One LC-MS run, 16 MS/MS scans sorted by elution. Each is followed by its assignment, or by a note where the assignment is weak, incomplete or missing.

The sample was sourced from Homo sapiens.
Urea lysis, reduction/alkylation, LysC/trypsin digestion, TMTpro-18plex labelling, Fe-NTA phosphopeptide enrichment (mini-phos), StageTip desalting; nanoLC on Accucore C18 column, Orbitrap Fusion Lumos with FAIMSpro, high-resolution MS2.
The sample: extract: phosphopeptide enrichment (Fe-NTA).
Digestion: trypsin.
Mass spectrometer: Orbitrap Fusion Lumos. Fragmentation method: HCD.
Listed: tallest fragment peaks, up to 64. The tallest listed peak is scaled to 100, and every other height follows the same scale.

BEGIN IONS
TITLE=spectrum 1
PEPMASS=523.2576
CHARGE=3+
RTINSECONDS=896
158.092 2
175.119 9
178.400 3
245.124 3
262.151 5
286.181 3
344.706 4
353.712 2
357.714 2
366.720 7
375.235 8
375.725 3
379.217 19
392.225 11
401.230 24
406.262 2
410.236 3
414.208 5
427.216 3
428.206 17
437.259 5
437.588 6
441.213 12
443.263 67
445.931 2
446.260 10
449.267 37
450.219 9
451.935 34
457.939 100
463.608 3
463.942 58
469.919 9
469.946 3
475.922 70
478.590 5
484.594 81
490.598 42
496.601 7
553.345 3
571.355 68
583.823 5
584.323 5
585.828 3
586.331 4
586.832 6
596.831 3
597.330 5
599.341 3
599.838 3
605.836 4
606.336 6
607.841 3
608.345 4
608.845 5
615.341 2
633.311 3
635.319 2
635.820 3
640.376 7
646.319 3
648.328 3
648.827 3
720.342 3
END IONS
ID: (+304.21)-TT(+79.97)SRS(+79.97)PVLSR
ID confidence: 45%
Runners-up: (+304.21)-TTS(+79.97)RS(+79.97)PVLSR, probability 45%; (+304.21)-T(+79.97)TSRS(+79.97)PVLSR, probability 10%
Protein: Mitogen-activated protein kinase kinase kinase kinase 4 (MAP4K4, O95819)
Ions assigned, taking the likeliest candidate: 158.092: y1-NH3, 175.119: y1, 245.124: y2-NH3, 262.151: y2, 286.181: y5++, 366.720: b4-H3PO4++, 375.235: y3, 406.262: b1, 450.219: b5-H3PO4++, 490.598: parent-H3PO4+++, 553.345: y5-H2O, 571.355: y5, 640.376: y6-H3PO4, 646.319: a3, 720.342: y6-H2O

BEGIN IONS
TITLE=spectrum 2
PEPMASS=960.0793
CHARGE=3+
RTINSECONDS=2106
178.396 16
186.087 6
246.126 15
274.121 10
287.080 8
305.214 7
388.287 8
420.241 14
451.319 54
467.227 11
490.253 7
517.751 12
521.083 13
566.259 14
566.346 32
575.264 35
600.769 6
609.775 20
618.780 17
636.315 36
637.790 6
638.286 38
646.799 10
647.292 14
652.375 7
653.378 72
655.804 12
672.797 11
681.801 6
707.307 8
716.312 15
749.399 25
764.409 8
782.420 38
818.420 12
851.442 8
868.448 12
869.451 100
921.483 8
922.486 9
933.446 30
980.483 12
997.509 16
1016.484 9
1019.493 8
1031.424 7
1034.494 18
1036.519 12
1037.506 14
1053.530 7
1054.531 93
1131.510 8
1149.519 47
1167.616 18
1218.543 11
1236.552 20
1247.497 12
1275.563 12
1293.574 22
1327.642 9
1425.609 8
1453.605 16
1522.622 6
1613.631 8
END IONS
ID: (+304.21)-DSELS(+79.97)DTDSGC(+57.02)C(+57.02)LGQSESDK(+304.21)
ID confidence: 99%
Explained intensity: 67% | Protein: E3 ubiquitin-protein ligase UHRF1 (UHRF1, Q96T88)
Ions assigned: 186.087: internal-GQ, 246.126: internal-C(+57.02)L-CO, 274.121: internal-C(+57.02)L, 305.214: whole tag, 420.241: b1, 451.319: y1, 490.253: y6-H2O++, 566.346: y2, 636.315: b3, 653.378: y3, 749.399: b4, 764.409: y4-H2O, 782.420: y4, 818.420: b5-H3PO4, 851.442: y5-H2O, 869.451: y5, 933.446: b6-H3PO4, 980.483: y6-NH3, 997.509: y6, 1031.424: b6, 1034.494: b7-H3PO4, 1036.519: y7-H2O, 1037.506: y7-NH3, 1054.531: y7, 1149.519: b8-H3PO4, 1167.616: y8, 1236.552: b9-H3PO4, 1247.497: b8, 1293.574: b10-H3PO4, 1327.642: y9, 1453.605: b11-H3PO4, 1613.631: b12-H3PO4

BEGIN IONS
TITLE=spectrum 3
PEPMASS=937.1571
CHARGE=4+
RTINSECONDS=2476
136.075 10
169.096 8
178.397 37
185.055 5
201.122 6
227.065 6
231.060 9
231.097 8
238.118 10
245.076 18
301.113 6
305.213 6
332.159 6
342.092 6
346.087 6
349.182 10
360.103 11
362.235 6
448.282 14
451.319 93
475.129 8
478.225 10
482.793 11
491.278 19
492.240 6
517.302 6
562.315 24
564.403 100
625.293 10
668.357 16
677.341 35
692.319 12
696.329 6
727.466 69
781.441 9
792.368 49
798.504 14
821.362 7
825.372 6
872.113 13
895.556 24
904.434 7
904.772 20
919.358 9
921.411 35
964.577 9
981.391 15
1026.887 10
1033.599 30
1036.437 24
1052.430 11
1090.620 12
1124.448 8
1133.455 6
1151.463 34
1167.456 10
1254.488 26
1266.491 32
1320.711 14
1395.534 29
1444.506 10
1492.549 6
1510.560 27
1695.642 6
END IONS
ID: (+304.21)-GEADDEDDDEDGQDNQGTVTEGSS(+79.97)PAYLK(+304.21)
ID confidence: 98%
Explained intensity: 69% | Protein: Protein polybromo-1 (PBRM1, Q86U86)
Ions assigned: 136.075: immonium Y, 169.096: internal-PA, 201.122: internal-TV, 227.065: internal-DE-H2O, 231.060: internal-DD, 231.097: internal-TE, 245.076: internal-DE, 301.113: internal-DGQ, 305.213: whole tag, 332.159: internal-PAY, 342.092: internal-DDE-H2O, 346.087: internal-DDD, 360.103: internal-DDE, 362.235: b1, 448.282: y5++, 451.319: y1, 475.129: internal-DDED, 482.793: y6-H3PO4++, 491.278: b2, 562.315: b3, 564.403: y2, 677.341: b4, 727.466: y3, 792.368: b5, 798.504: y4, 895.556: y5, 921.411: b6, 964.577: y6-H3PO4, 1036.437: b7, 1133.455: b8-H2O, 1151.463: b8, 1266.491: b9, 1395.534: b10, 1492.549: b11-H2O, 1510.560: b11, 1695.642: b13

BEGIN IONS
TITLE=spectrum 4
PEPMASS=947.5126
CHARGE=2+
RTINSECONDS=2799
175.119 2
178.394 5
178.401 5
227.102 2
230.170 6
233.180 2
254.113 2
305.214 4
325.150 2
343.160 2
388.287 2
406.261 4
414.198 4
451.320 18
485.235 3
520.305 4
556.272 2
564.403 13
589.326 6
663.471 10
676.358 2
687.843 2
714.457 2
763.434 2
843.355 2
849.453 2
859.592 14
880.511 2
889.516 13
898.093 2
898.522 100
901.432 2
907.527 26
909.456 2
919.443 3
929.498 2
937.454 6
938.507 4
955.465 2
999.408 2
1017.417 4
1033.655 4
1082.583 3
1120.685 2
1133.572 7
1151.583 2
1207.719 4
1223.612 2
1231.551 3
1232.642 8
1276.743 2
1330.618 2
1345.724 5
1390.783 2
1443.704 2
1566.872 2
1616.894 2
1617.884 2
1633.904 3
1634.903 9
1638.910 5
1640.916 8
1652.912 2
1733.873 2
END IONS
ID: (+304.21)-TNS(+79.97)SSSSPVVLK(+304.21)
ID confidence: 98%
Explained intensity: 61% | Protein: BRCA2-interacting transcriptional repressor EMSY (EMSY, Q7Z589)
Ions assigned: 305.214: whole tag, 406.261: b1, 451.320: y1, 520.305: b2, 564.403: y2, 589.326: b3-H3PO4, 663.471: y3, 676.358: b4-H3PO4, 843.355: b5-H2O, 859.592: y5, 898.522: parent-H3PO4++, 937.454: b7-H3PO4, 938.507: parent-H2O++, 1017.417: b7-H2O, 1033.655: y7, 1120.685: y8, 1133.572: b9-H3PO4, 1207.719: y9, 1231.551: b9, 1232.642: b10-H3PO4, 1276.743: y10-H3PO4, 1330.618: b10, 1345.724: b11-H3PO4, 1390.783: y11-H3PO4, 1443.704: b11

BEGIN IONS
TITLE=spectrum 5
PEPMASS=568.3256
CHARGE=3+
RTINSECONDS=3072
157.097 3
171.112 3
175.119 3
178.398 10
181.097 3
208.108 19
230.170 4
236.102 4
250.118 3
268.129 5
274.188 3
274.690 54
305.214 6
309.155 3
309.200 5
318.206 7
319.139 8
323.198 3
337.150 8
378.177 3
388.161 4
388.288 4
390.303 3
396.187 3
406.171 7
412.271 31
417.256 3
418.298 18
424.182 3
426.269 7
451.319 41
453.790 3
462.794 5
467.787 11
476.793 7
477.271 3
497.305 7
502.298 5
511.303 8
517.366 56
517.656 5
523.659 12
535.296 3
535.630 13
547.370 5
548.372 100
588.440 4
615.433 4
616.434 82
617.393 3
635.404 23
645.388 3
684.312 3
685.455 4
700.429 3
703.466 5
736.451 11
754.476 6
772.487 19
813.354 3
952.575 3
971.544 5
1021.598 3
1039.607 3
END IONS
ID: (+304.21)-LVVSS(+79.97)PTSPK(+304.21)
ID confidence: 98%
Explained intensity: 62% | Protein: Pleckstrin homology domain-containing family M member 1 (PLEKHM1, Q9Y4G2)
Ions assigned: 274.690: y2++, 305.214: whole tag, 309.200: y3-H2O++, 318.206: y3++, 390.303: a1, 417.256: y5++, 418.298: b1, 451.319: y1, 517.366: b2, 548.372: y2, 588.440: a3, 616.434: b3, 617.393: y3-H2O, 635.404: y3, 685.455: b4-H2O, 703.466: b4, 736.451: y4, 772.487: b5-H3PO4

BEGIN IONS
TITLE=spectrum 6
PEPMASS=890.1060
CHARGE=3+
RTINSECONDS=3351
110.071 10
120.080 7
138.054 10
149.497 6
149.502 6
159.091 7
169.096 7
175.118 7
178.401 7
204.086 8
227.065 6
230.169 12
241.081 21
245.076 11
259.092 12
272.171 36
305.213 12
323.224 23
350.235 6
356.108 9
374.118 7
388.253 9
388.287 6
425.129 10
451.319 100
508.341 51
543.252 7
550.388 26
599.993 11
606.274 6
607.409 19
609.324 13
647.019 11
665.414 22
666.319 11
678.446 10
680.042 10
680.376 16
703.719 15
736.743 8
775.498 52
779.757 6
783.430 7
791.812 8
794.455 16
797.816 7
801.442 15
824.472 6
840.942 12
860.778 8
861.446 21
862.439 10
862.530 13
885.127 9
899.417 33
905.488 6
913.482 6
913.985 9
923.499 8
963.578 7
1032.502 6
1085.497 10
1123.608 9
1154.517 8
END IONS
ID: (+304.21)-SSS(+79.97)GPVWSGASSAC(+57.02)TSPAVGK(+304.21)
ID confidence: 55%
Runners-up: (+304.21)-SS(+79.97)SGPVWSGASSAC(+57.02)TSPAVGK(+304.21), probability 35%; (+304.21)-S(+79.97)SSGPVWSGASSAC(+57.02)TSPAVGK(+304.21), probability 10%
Protein: G2 and S phase-expressed protein 1 (GTSE1, Q9NYZ3)
Ions assigned, taking the likeliest candidate: 159.091: immonium W, 305.213: whole tag, 388.253: y5++, 451.319: y1, 508.341: y2, 607.409: y3, 678.446: y4, 775.498: y5, 801.442: b6-H3PO4, 862.530: y6, 899.417: b6, 963.578: y7, 1085.497: b7, 1123.608: y8, 1154.517: b8-H2O

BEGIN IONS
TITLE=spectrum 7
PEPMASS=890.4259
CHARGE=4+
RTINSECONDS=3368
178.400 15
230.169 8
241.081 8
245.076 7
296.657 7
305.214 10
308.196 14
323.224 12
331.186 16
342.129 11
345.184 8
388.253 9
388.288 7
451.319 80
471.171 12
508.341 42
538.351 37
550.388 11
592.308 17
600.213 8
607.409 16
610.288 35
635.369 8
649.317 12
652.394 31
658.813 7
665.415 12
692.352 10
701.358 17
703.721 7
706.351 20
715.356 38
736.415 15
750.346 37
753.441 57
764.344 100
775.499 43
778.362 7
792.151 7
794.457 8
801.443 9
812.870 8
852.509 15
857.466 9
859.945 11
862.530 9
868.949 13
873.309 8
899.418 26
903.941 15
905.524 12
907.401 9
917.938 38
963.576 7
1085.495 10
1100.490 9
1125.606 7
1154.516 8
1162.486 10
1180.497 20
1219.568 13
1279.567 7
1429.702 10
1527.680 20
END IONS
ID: (+304.21)-EREC(+57.02)S(+79.97)PSSPLPPLPEDEEGSEVTNSK(+304.21)
ID confidence: 50%
Runners-up: (+304.21)-EREC(+57.02)SPSS(+79.97)PLPPLPEDEEGSEVTNSK(+304.21), probability 30%; (+304.21)-EREC(+57.02)SPS(+79.97)SPLPPLPEDEEGSEVTNSK(+304.21), probability 10%
Protein: Protein lin-37 homolog (LIN37, Q96GY3)
Ions assigned, taking the likeliest candidate: 245.076: internal-ED, 305.214: whole tag, 308.196: internal-PLP, 342.129: internal-PED, 451.319: y1, 471.171: internal-PEDE, 538.351: y2, 600.213: internal-PEDEE, 610.288: b8-H3PO4++, 635.369: y3-NH3, 649.317: internal-PPLPED, 652.394: y3, 658.813: b9-H3PO4++, 692.352: y10++, 715.356: b10-H3PO4++, 736.415: y4-NH3, 753.441: y4, 764.344: b10++, 812.870: b11++, 852.509: y5, 868.949: b13-H3PO4++, 917.938: b13++, 1125.606: y8, 1219.568: b8-H3PO4, 1429.702: b10-H3PO4, 1527.680: b10

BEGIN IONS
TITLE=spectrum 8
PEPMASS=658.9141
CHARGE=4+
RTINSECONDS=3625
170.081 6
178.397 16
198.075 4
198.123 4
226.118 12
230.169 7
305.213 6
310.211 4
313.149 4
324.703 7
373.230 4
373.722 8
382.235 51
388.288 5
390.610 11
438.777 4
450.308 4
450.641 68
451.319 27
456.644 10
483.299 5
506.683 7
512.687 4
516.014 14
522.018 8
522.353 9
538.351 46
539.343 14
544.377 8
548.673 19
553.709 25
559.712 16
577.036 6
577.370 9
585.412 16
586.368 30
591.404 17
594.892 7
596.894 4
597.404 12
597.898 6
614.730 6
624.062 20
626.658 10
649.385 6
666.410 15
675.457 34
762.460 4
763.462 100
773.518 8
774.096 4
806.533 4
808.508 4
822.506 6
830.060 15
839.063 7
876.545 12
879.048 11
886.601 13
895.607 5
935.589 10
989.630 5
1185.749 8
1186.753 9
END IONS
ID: (+304.21)-K(+304.21)K(+304.21)PT(+79.97)PVLLPQSK(+304.21)
ID confidence: 99%
Explained intensity: 62% | Protein: Translocation protein SEC63 homolog (SEC63, Q9UGP8)
Ions assigned: 198.123: internal-PQ-CO, 226.118: internal-PQ, 305.213: whole tag, 310.211: internal-PVL, 313.149: internal-PQS, 324.703: y3-H2O++, 373.230: y4-H2O++, 373.722: y4-NH3++, 382.235: y4++, 390.610: b2+++, 438.777: y5++, 451.319: y1, 483.299: b4+++, 538.351: y2, 548.673: b6+++, 585.412: b2++, 586.368: b7+++, 624.062: b8+++, 649.385: y3-NH3, 666.410: y3, 675.457: b4-H3PO4++, 763.462: y4, 773.518: b6-H3PO4++, 822.506: b6++, 830.060: b7-H3PO4++, 876.545: y5, 879.048: b7++, 886.601: b8-H3PO4++, 935.589: b8++, 989.630: y6, 1185.749: y8, 1186.753: y8 isotope

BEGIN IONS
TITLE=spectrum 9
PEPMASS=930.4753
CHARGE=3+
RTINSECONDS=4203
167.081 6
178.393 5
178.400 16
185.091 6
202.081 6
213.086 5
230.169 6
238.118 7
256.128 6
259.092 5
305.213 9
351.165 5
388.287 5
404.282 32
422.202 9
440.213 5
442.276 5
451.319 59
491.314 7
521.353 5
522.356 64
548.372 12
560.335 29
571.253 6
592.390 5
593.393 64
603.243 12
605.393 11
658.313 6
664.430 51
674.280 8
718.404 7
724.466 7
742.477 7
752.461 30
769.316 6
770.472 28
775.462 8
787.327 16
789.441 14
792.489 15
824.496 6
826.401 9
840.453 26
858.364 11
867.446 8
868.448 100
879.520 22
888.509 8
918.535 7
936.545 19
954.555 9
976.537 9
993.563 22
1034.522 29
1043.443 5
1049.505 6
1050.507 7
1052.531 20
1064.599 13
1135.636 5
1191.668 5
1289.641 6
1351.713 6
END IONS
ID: (+304.21)-VSS(+79.97)PLPSPSAMTDAANSQAAAK(+304.21)
ID confidence: 98%
Explained intensity: 71% | Protein: Transcriptional repressor p66-beta (GATAD2B, Q8WXI9)
Ions assigned: 167.081: internal-PS-H2O, 185.091: internal-PS, 202.081: internal-NS, 238.118: internal-PSA-H2O, 256.128: internal-PSA, 305.213: whole tag, 404.282: b1, 440.213: internal-PSPSA, 451.319: y1, 491.314: b2, 522.356: y2, 560.335: b3-H3PO4, 571.253: internal-PSPSAM, 593.393: y3, 603.243: internal-PSAMTD, 658.313: b3, 664.430: y4, 770.472: b5-H3PO4, 775.462: y5-NH3, 792.489: y5, 840.453: a5, 868.448: b5, 879.520: y6, 954.555: b7-H3PO4, 976.537: y7-NH3, 993.563: y7, 1034.522: b7-H2O, 1052.531: b7, 1064.599: y8, 1135.636: y9, 1289.641: b10-H2O, 1351.713: y11

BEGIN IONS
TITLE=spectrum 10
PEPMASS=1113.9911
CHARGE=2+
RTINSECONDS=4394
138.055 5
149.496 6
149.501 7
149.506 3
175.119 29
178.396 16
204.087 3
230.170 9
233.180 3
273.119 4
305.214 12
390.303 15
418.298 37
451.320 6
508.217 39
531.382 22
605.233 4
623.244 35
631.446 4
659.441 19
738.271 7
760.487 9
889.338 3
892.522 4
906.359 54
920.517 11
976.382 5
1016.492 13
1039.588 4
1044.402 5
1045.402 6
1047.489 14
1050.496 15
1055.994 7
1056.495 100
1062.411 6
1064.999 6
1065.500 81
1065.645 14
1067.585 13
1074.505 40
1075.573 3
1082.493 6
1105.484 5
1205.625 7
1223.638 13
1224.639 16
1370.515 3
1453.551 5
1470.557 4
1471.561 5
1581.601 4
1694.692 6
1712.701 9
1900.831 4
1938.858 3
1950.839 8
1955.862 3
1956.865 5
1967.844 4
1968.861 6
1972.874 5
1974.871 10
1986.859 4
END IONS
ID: (+304.21)-LLQTC(+57.02)FSS(+79.97)PADDSMDR
ID confidence: 85%
Runners-up: (+304.21)-LLQTC(+57.02)FS(+79.97)SPADDSMDR, probability 10%
Explained intensity: 46% | Protein: Hsp70-binding protein 1 (HSPBP1, Q9NZL4)
Ions assigned, taking the likeliest candidate: 175.119: y1, 273.119: y2-NH3, 305.214: whole tag, 390.303: a1, 418.298: b1, 508.217: y4, 531.382: b2, 605.233: y5-H2O, 623.244: y5, 631.446: a3, 659.441: b3, 738.271: y6, 760.487: b4, 889.338: y8-NH3, 892.522: a5, 906.359: y8, 920.517: b5, 1039.588: a6, 1062.411: y10-H3PO4, 1064.999: parent-H3PO4++, 1067.585: b6, 1105.484: parent-NH3++, 1223.638: b8-H3PO4, 1224.639: b8-H3PO4 isotope, 1470.557: y13-H3PO4, 1471.561: y13-H3PO4 isotope

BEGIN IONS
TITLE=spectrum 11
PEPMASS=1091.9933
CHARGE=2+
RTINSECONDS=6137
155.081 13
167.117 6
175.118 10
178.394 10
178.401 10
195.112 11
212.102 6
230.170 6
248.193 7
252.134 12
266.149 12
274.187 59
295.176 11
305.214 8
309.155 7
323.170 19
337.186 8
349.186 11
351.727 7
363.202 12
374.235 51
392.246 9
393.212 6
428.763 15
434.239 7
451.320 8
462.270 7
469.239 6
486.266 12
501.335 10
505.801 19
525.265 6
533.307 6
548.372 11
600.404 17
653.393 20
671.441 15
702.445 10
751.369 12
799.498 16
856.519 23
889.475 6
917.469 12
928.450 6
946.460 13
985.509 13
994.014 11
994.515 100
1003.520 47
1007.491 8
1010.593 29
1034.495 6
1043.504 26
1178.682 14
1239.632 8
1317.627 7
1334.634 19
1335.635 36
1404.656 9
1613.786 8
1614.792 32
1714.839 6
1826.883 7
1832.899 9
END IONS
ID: (+304.21)-S(+79.97)PLS(+79.97)PTETFSWPDVR
ID confidence: 90%
Explained intensity: 15% | Protein: Pleckstrin homology domain-containing family G member 3 (PLEKHG3, A1L390)
Ions assigned: 175.118: y1, 274.187: y2, 305.214: whole tag, 469.239: y4-NH3, 486.266: y4, 751.369: b4-H3PO4, 1007.491: y8, 1334.634: y11, 1613.786: y14-H3PO4

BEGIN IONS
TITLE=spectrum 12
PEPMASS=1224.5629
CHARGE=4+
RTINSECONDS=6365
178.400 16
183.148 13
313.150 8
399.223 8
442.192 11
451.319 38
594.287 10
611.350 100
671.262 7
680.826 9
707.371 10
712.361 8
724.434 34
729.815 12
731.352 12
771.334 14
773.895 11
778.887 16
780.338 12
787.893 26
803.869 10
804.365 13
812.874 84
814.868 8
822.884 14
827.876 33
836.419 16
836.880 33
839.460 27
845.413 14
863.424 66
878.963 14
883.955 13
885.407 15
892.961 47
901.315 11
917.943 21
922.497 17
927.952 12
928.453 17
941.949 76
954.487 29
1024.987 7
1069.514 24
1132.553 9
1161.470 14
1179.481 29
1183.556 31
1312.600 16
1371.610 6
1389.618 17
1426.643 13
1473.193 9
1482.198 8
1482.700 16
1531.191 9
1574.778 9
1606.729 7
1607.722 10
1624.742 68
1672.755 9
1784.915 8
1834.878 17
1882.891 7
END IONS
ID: (+304.21)-C(+57.02)ELSS(+79.97)PREDTIPIPSLTSC(+57.02)TETSDPLPTNENDDDIC(+57.02)K(+304.21)
ID confidence: 80%
Runners-up: (+304.21)-C(+57.02)ELS(+79.97)SPREDTIPIPSLTSC(+57.02)TETSDPLPTNENDDDIC(+57.02)K(+304.21), probability 20%
Protein: Eukaryotic translation initiation factor 4 gamma 3 (EIF4G3, O43432)
Ions assigned, taking the likeliest candidate: 313.150: internal-PTN, 399.223: internal-PSLT, 442.192: internal-PTNE, 451.319: y1, 594.287: b2, 611.350: y2, 671.262: internal-PTNEND, 680.826: b9-H3PO4++, 707.371: b3, 712.361: internal-PREDTI, 724.434: y3, 729.815: b9++, 731.352: b10-H3PO4++, 771.334: b10-H2O++, 780.338: b10++, 787.893: b11-H3PO4++, 803.869: y11-H2O++, 804.365: y11-NH3++, 812.874: y11++, 827.876: b11-H2O++, 836.419: b12-H3PO4++, 836.880: b11++, 839.460: y4, 863.424: b5-H3PO4, 885.407: b12++, 892.961: b13-H3PO4++, 917.943: y13++, 941.949: b13++, 954.487: y5, 1024.987: b15-H2O++, 1069.514: y6, 1132.553: b17-NH3++, 1183.556: y7, 1312.600: y8, 1426.643: y9, 1482.198: b24-H3PO4++, 1482.700: b24-H3PO4++ isotope, 1531.191: b24++, 1574.778: b11-H3PO4, 1606.729: y11-H2O, 1607.722: y11-NH3, 1624.742: y11, 1672.755: b11, 1784.915: b13-H3PO4, 1834.878: y13, 1882.891: b13

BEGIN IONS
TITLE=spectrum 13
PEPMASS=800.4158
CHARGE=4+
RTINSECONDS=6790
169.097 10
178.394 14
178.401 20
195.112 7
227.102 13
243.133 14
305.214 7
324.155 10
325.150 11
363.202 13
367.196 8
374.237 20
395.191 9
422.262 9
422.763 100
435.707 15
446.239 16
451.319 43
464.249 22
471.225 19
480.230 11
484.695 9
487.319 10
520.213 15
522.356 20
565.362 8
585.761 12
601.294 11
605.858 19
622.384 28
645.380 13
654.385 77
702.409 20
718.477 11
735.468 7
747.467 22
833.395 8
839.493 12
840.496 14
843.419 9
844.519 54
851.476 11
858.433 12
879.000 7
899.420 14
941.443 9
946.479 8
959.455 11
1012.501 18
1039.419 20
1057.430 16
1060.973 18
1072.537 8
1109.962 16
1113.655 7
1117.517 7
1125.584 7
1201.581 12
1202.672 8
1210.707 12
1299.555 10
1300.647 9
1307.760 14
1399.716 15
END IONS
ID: (+304.21)-T(+79.97)VS(+79.97)FSAIEVVPAPEPPPATPPQAK(+304.21)
ID confidence: 85%
Runners-up: (+304.21)-TVS(+79.97)FS(+79.97)AIEVVPAPEPPPATPPQAK(+304.21), probability 5%
Explained intensity: 61% | Protein: Histone-lysine N-methyltransferase SETD1A (SETD1A, O15047)
Ions assigned, taking the likeliest candidate: 169.097: internal-PA, 195.112: internal-PP, 227.102: internal-PE, 243.133: internal-IE, 305.214: whole tag, 324.155: internal-PEP, 363.202: internal-PPPA, 367.196: internal-PPAT, 374.237: y4++, 395.191: internal-PAPE, 422.763: y5++, 451.319: y1, 464.249: internal-PPPAT, 487.319: b2-H3PO4, 522.356: y2, 605.858: y9++, 645.380: y10-H2O++, 654.385: y10++, 747.467: y4, 844.519: y5, 851.476: y14++, 959.455: b6-H3PO4, 1039.419: b6-H2O, 1057.430: b6, 1072.537: b7-H3PO4, 1113.655: y8, 1201.581: b8-H3PO4, 1210.707: y9, 1299.555: b8, 1300.647: b9-H3PO4, 1307.760: y10, 1399.716: b10-H3PO4

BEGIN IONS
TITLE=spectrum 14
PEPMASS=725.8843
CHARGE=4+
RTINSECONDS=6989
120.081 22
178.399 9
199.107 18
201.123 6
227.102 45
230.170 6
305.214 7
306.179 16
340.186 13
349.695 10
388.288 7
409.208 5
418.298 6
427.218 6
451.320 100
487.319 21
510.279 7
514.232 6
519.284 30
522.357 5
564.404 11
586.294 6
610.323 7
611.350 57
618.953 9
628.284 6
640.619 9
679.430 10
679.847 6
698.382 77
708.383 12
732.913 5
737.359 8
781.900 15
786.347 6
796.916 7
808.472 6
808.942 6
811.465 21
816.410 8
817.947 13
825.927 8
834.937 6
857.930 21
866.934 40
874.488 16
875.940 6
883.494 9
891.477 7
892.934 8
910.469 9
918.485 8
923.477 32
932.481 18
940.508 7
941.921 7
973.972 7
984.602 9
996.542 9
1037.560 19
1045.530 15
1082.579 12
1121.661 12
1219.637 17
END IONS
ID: (+304.21)-LS(+79.97)PTSLVHPVM(+15.99)STLPELSC(+57.02)K(+304.21)
ID confidence: 90%
Runners-up: (+304.21)-LSPTS(+79.97)LVHPVM(+15.99)STLPELSC(+57.02)K(+304.21), probability 5%
Explained intensity: 73% | Protein: LIM domain-containing protein 1 (LIMD1, Q9UGP4)
Ions assigned, taking the likeliest candidate: 199.107: internal-PT, 201.123: internal-SL, 227.102: internal-PE, 305.214: whole tag, 306.179: y2++, 340.186: internal-LPE, 349.695: y3++, 418.298: b1, 427.218: internal-PELS, 451.320: y1, 487.319: b2-H3PO4, 510.279: y6-H2O++, 519.284: y6++, 610.323: b8++, 611.350: y2, 698.382: y3, 708.383: b10++, 732.913: b11-H3PO4++, 781.900: b11++, 811.465: y4, 816.410: b12-H2O++, 866.934: b13-H2O++, 875.940: b13++, 883.494: b14-H3PO4++, 923.477: y5-NH3, 932.481: b14++, 940.508: y5, 984.602: b7-H3PO4, 996.542: b16-H3PO4++, 1037.560: y6, 1045.530: b16++, 1082.579: b7, 1121.661: b8-H3PO4, 1219.637: b8

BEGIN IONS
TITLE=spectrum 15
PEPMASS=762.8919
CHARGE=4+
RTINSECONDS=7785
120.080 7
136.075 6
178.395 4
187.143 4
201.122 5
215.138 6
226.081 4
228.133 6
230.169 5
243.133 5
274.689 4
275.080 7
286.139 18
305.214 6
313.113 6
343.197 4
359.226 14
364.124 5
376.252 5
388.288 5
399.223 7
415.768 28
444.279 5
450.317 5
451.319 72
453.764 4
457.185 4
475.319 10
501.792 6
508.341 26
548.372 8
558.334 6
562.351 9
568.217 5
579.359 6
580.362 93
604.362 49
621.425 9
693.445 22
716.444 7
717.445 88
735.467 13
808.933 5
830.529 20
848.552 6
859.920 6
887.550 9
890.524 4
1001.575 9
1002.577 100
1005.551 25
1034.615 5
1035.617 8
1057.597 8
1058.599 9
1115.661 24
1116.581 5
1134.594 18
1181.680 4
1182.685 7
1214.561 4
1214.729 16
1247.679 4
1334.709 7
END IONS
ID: (+304.21)-AVELLGDIVQNC(+57.02)SLEDS(+79.97)QIEK(+304.21)
ID confidence: 99%
Explained intensity: 70% | Protein: Cytochrome b-c1 complex subunit 1, mitochondrial (UQCRC1, P31930)
Ions assigned: 201.122: internal-SL, 215.138: internal-EL-CO, 228.133: internal-VQ, 243.133: internal-EL, 275.080: internal-NC(+57.02), 286.139: internal-LGD, 305.214: whole tag, 376.252: b1, 399.223: internal-LLGD, 451.319: y1, 475.319: b2, 562.351: y2-H2O, 580.362: y2, 604.362: b3, 693.445: y3, 717.445: b4, 830.529: b5, 887.550: b6, 890.524: y5-H3PO4, 1002.577: b7, 1005.551: y6-H3PO4, 1115.661: b8, 1134.594: y7-H3PO4, 1214.561: y7-H2O, 1214.729: b9, 1247.679: y8-H3PO4, 1334.709: y9-H3PO4

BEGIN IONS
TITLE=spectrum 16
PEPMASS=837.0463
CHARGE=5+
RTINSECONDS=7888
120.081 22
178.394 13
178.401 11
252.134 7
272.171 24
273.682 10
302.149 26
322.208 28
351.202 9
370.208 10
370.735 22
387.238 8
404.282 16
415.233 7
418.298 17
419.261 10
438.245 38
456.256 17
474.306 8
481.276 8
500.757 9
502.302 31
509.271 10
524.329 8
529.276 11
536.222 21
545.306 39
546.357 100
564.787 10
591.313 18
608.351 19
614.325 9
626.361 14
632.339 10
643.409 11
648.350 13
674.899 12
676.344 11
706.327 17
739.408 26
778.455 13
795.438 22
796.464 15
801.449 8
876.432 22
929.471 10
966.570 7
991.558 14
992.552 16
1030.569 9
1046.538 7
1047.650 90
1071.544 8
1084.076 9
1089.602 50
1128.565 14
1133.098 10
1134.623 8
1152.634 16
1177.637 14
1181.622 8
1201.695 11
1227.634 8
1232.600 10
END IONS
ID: (+304.21)-LQPPPPLPFGLGGFPPPPGVSPAEAAGVGEGLGLGLPS(+79.97)PR
ID confidence: 90%
Explained intensity: 51% | Protein: Proline-rich protein PRCC (PRCC, Q92733)
Ions assigned: 120.081: immonium F, 252.134: internal-PPG, 272.171: y2, 302.149: internal-PFG, 351.202: internal-PPGV, 415.233: internal-LPFG, 418.298: b1, 438.245: y4-H3PO4, 502.302: internal-PPPPL, 509.271: internal-PGVSPA, 529.276: internal-PFGLGG, 536.222: y4, 545.306: internal-PPPPGV, 546.357: b2, 608.351: y6-H3PO4, 643.409: b3, 706.327: y6, 778.455: y8-H3PO4, 876.432: y8, 1046.538: y10, 1047.650: b7, 1084.076: y24-H3PO4++, 1134.623: y12-H3PO4, 1232.600: y12